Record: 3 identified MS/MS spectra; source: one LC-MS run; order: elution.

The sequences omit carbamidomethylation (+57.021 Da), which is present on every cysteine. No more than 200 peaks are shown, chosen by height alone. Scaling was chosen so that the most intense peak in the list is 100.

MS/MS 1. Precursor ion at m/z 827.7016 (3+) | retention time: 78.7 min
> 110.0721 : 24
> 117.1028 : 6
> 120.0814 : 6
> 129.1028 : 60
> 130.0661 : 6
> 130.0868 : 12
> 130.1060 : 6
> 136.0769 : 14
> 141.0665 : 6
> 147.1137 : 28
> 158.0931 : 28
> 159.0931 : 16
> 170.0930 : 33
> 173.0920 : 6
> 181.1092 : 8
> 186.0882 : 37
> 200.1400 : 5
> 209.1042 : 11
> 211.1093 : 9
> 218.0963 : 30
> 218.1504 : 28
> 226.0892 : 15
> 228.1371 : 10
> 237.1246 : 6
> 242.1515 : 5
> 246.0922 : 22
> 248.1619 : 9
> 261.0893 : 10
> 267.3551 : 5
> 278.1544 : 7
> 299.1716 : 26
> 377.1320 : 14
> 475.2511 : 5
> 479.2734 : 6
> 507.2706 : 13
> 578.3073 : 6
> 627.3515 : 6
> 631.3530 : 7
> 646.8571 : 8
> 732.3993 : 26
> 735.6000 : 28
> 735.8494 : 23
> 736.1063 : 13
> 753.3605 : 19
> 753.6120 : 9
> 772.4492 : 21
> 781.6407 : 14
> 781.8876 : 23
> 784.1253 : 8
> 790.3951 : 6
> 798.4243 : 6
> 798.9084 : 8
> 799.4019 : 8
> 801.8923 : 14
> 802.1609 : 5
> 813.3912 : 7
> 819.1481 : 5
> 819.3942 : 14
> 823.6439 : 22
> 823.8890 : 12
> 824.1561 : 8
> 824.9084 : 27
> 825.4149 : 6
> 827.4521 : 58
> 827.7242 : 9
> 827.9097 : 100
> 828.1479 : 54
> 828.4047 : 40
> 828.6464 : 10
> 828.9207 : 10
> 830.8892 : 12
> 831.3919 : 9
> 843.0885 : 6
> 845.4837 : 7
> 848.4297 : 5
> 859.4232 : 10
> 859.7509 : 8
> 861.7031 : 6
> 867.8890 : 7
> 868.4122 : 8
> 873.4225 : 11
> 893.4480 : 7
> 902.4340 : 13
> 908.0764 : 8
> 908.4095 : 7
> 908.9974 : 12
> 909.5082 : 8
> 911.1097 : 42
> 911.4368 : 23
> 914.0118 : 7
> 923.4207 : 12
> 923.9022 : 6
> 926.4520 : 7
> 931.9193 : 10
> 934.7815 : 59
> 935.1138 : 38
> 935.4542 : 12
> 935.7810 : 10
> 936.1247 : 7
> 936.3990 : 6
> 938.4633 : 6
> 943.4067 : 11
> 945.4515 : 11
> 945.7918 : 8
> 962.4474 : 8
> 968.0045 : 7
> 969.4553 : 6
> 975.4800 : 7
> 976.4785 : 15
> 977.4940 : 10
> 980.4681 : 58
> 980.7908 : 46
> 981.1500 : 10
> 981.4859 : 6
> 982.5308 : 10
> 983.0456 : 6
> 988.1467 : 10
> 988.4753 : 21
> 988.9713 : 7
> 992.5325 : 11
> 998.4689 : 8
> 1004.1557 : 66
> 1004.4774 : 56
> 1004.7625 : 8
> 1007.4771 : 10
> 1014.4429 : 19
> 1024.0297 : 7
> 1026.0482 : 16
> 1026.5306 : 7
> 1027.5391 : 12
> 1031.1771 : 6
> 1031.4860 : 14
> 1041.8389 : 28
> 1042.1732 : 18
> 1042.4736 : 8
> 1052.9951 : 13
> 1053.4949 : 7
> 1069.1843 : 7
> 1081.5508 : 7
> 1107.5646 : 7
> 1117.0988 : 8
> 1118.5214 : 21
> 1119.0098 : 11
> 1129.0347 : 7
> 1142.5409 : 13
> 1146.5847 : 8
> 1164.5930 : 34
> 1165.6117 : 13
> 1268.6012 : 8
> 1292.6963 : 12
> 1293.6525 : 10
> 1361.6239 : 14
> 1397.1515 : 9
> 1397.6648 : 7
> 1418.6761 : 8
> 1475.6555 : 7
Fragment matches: 147.1137 is y1+ +K, 278.1544 is y2+ +M, 943.4067 is y7+, 1014.4429 is y8+ +A, 1142.5409 is y9+ +K, 1418.6761 is y11+ +LY, 867.8890 is y14++ +SDN, 931.9193 is y15++ +Q, 988.4753 is y16++ +I, 1052.9951 is y17++ +E, 1118.5214 is y18++ +M, 246.0922 is b2+ +NM, 377.1320 is b3+ +M, 129.1028 is y1-H2O+, 130.0868 is y1-NH3+, 923.4207 is y15-NH3++, 218.0963 is a2+, 136.0769 is Imm-Y, 159.0931 is Imm-W, 130.1060 is y1-H2O+ iso1, 988.9713 is y16++ iso1, 1053.4949 is y17++ iso1
Top hit: NMMEIQSDNLYKADYNSWMK (confidence 99%)
Precursor error: +0.8 ppm
Cleavages seen: 11 of 19
Residues the ladder does not order: N1-M2, S7-N9, L10-Y11, D14-W18
Probably mixed in: NALAHALQSARHDCDLLREQFEEEQEAK, 4+, precursor 827.90. Ions: 186.0882 is b2+, 218.1504 is y2+, 299.1716 is b3+, 475.2511 is y4+, 507.2706 is b5+, 578.3073 is b6+

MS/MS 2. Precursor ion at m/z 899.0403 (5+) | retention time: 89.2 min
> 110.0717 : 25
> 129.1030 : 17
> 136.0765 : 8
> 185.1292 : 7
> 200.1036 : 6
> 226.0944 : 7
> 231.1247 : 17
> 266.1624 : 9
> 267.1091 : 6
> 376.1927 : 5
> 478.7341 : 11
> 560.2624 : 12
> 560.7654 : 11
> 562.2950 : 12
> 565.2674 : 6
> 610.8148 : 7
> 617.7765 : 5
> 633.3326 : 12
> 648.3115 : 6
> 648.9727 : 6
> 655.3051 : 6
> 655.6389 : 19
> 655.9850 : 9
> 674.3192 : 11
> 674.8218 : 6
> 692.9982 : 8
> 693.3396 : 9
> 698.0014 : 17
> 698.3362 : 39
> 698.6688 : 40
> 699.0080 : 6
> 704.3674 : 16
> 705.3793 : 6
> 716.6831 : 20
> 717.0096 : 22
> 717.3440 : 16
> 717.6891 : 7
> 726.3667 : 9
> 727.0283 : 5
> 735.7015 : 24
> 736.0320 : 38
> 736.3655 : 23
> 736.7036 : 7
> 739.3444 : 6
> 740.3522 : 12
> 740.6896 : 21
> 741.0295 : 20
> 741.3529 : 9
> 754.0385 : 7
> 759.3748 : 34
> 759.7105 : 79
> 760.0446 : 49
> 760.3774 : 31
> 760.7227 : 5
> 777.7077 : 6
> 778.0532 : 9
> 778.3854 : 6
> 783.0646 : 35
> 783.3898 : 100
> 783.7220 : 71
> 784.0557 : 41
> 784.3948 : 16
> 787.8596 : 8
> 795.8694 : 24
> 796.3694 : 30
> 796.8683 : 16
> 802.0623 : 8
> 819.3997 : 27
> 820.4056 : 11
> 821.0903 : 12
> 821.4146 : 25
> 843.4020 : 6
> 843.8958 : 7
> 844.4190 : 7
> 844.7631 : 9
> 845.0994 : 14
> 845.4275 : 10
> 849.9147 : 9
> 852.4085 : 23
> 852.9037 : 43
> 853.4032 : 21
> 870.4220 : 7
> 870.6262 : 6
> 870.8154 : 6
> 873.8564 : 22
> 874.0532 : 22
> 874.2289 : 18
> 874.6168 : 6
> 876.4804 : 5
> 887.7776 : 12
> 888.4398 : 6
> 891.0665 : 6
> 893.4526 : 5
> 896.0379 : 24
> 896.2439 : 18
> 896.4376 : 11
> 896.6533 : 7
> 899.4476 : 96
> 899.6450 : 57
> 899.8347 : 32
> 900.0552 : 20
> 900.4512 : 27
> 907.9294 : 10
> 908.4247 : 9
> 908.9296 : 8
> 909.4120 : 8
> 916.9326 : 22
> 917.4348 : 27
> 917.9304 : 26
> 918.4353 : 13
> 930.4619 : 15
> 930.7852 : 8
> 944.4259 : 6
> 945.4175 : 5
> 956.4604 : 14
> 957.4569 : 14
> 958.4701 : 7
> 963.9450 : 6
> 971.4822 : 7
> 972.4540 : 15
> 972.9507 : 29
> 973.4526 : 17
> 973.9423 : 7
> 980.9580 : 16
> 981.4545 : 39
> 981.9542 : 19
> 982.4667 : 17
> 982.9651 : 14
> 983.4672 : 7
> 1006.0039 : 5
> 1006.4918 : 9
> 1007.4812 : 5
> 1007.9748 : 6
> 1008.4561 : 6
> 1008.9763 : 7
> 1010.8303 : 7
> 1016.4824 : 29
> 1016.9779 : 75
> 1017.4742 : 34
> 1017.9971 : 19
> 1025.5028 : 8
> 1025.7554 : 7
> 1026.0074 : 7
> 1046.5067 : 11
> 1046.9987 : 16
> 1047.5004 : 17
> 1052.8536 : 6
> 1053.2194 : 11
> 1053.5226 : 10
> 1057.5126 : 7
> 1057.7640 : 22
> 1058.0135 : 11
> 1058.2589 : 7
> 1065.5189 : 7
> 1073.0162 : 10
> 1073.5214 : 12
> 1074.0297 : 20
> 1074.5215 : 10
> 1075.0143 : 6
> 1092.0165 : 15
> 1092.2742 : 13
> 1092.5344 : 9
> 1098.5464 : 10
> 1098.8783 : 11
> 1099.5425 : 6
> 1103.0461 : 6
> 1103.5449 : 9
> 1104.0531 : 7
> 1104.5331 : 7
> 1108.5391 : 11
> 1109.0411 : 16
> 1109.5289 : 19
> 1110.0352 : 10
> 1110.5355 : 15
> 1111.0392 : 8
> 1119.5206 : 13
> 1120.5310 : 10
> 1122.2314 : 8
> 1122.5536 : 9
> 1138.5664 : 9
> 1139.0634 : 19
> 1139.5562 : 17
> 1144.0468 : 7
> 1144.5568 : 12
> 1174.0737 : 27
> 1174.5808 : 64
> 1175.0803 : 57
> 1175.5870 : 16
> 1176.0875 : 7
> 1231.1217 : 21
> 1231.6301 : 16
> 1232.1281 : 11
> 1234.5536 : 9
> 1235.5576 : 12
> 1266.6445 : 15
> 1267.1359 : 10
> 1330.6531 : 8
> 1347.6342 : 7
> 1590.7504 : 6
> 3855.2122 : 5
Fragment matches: 376.1927 is y3+ +NSR, 562.2950 is y5+ +SV, 633.3326 is y6+ +A, 704.3674 is y7+ +A, 819.3997 is y8+ +D, 956.4604 is y9+ +H, 478.7341 is y9++, 1119.5206 is y10+ +Y, 560.2624 is y10++, 1234.5536 is y11+ +D, 617.7765 is y11++, 1347.6342 is y12+ +L, 674.3192 is y12++, 795.8694 is y14++ +NE, 852.4085 is y15++ +L, 916.9326 is y16++ +E, 980.9580 is y17++ +Q, 1016.4824 is y18++ +A, 1073.0162 is y19++ +I, 1108.5391 is y20++ +A, 1144.0468 is y21++ +A, 971.4822 is y26+++, 266.1624 is b2+ +KH, 944.4259 is b8+, 1057.5126 is b9+ +L, 655.3051 is b17+++, 1046.5067 is b18++ +Q, 698.0014 is b18+++, 1103.0461 is b19++ +I, 735.7015 is b19+++, 1138.5664 is b20++ +A, 759.3748 is b20+++, 1174.0737 is b21++ +A, 783.0646 is b21+++, 844.4190 is b23+++ +IA, 843.4020 is y15-H2O++, 843.8958 is y15-NH3++, 907.9294 is y16-H2O++, 972.4540 is y17-NH3++, 1007.4812 is y18-H2O++, 973.9423 is b17-NH3++, 110.0717 is Imm-H, 136.0765 is Imm-Y, 560.7654 is y10++ iso1, 674.8218 is y12++ iso1, 698.3362 is b18+++ iso1, 698.6688 is b18+++ iso2, 699.0080 is b18+++ iso3, 736.0320 is b19+++ iso1, 736.3655 is b19+++ iso2, 736.7036 is b19+++ iso3, 759.7105 is b20+++ iso1, 760.0446 is b20+++ iso2, 760.3774 is b20+++ iso3, 796.3694 is y14++ iso1, 796.8683 is y14++ iso2, 820.4056 is y8+ iso1, 852.9037 is y15++ iso1, 853.4032 is y15++ iso2, 908.4247 is y16-H2O++ iso1, 908.9296 is y16-H2O++ iso2, 917.4348 is y16++ iso1, 917.9304 is y16++ iso2, 918.4353 is y16++ iso3, 957.4569 is y9+ iso1, 972.9507 is y17-NH3++ iso1, 973.4526 is y17-NH3++ iso2, 1007.9748 is y18-H2O++ iso1, 1073.5214 is y19++ iso1, 1074.0297 is y19++ iso2, 1103.5449 is b19++ iso1, 1104.0531 is b19++ iso2, 1109.0411 is y20++ iso1, 1120.5310 is y10+ iso1, 1139.0634 is b20++ iso1, 1139.5562 is b20++ iso2, 1144.5568 is y21++ iso1, 1174.5808 is b21++ iso1, 1175.0803 is b21++ iso2, 1175.5870 is b21++ iso3, 1235.5576 is y11+ iso1
Top hit: KHEAFESDLAAHQDRVEQIAAIAQELNELDYHDAASVNSR (confidence 90%)
Precursor error: +3.7 ppm
Cleavages seen: 23 of 39
Residues the ladder does not order: K1-H2, E3-D8, A10-D14, R15-E17, N27-E28, S36-V37, N38-R40

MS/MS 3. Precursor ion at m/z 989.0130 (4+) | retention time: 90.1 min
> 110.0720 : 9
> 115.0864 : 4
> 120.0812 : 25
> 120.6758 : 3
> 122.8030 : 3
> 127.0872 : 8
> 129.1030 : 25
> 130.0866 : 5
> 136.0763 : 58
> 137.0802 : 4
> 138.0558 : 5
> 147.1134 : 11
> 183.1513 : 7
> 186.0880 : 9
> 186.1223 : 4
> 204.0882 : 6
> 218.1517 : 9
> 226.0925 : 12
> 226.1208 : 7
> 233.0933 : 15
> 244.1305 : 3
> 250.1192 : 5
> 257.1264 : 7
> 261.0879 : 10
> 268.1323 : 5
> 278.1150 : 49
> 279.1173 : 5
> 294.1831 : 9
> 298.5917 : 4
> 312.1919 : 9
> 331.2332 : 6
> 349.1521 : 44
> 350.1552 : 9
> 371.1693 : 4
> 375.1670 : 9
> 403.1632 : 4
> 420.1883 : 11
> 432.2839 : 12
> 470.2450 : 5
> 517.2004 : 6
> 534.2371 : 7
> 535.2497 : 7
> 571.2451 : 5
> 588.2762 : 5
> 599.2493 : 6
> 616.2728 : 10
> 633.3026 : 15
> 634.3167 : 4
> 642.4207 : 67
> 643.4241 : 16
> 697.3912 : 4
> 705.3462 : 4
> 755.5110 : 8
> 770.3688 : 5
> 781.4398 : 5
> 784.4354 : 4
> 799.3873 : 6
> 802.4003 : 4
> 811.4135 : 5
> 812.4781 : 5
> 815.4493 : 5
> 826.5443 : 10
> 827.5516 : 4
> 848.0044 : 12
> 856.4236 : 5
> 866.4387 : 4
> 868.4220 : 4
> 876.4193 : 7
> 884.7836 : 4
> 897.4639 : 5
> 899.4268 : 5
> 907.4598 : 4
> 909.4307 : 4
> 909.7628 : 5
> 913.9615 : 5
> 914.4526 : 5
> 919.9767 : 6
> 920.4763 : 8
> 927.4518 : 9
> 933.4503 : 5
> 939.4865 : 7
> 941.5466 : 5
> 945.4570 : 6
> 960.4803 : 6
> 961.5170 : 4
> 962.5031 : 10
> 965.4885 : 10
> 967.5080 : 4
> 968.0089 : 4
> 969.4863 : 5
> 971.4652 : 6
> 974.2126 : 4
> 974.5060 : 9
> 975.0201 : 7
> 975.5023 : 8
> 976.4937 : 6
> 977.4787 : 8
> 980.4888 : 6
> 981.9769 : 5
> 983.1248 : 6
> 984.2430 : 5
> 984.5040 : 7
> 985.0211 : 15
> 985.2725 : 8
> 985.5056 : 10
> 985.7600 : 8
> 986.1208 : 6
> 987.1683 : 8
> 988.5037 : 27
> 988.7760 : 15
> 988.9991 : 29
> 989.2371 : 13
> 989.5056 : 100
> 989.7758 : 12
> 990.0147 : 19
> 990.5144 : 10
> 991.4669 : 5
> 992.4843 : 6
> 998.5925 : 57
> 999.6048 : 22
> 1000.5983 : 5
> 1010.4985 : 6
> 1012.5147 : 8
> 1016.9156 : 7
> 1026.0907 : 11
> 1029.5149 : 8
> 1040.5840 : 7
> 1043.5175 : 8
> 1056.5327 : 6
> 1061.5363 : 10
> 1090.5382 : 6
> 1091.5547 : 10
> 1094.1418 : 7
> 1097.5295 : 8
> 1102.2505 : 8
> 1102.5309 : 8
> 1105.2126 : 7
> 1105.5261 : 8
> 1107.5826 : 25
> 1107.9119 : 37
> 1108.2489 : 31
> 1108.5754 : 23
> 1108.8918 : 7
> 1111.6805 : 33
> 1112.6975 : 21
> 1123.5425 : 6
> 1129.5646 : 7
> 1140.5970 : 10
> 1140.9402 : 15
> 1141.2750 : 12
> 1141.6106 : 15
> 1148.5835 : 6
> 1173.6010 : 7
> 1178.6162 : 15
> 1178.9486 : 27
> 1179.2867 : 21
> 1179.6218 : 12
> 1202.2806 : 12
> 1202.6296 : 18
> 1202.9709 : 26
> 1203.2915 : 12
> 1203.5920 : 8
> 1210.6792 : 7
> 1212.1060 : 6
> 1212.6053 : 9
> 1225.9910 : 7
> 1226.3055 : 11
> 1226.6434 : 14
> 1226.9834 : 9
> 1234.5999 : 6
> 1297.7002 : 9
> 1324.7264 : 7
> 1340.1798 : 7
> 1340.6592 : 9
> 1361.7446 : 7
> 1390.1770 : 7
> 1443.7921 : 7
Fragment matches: 147.1134 is y1+ +K, 218.1517 is y2+ +A, 331.2332 is y3+ +L, 432.2839 is y4+ +T, 642.4207 is y6+ +PI, 755.5110 is y7+ +I, 826.5443 is y8+ +A, 998.5925 is y10+ +GD, 1111.6805 is y11+ +L, 812.4781 is y16++, 848.0044 is y17++ +A, 1094.1418 is y21++, 1107.5826 is y30+++, 1140.5970 is y31+++ +V, 1178.6162 is y32+++ +N, 1202.2806 is y33+++ +A, 1225.9910 is y34+++ +A, 278.1150 is b2+ +YN, 349.1521 is b3+ +A, 420.1883 is b4+ +A, 534.2371 is b5+ +N, 633.3026 is b6+ +V, 129.1030 is y1-H2O+, 130.0866 is y1-NH3+, 261.0879 is b2-NH3+, 403.1632 is b4-NH3+, 517.2004 is b5-NH3+, 616.2728 is b6-NH3+, 250.1192 is a2+, 984.5040 is p-H2O++++, 186.0880 is internal NA, 257.1264 is internal NAA, 294.1831 is internal PIT-H2O, 312.1919 is internal PIT, 371.1693 is internal NAAN, 535.2497 is internal YKQD, 110.0720 is Imm-H, 136.0763 is Imm-Y, 137.0802 is Imm-Y iso1, 279.1173 is b2+ iso1, 350.1552 is b3+ iso1, 643.4241 is y6+ iso1, 827.5516 is y8+ iso1, 999.6048 is y10+ iso1, 1107.9119 is y30+++ iso1, 1108.2489 is y30+++ iso2, 1108.5754 is y30+++ iso3, 1140.9402 is y31+++ iso1, 1141.2750 is y31+++ iso2, 1141.6106 is y31+++ iso3, 1178.9486 is y32+++ iso1, 1179.2867 is y32+++ iso2, 1179.6218 is y32+++ iso3
Top hit: YNAANVSDAYYKQDYHELIAKGNNVLGDAIPITLAK (confidence 90%)
Precursor error: +5.6 ppm
Cleavages seen: 17 of 35
Residues the ladder does not order: Y1-N2, S7-Y15, H16-I19, K21-V25, G27-D28, P31-I32

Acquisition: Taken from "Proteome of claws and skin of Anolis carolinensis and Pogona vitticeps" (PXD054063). Species in the dataset: Anolis carolinensis and Pogona vitticeps. Tissue lysed in urea/thiourea/CHAPSO/DTT at 70 °C, homogenized, reduced, alkylated, SP3 bead cleanup, trypsin/LysC digestion, SPE; nano-LC Ultimate 3000 with Orbitrap Exploris 480 and FAIMS. Recorded for this sample: material: back skin. Digestion protease: trypsin. MS2 spectra: HCD, acquired on Orbitrap Exploris 480.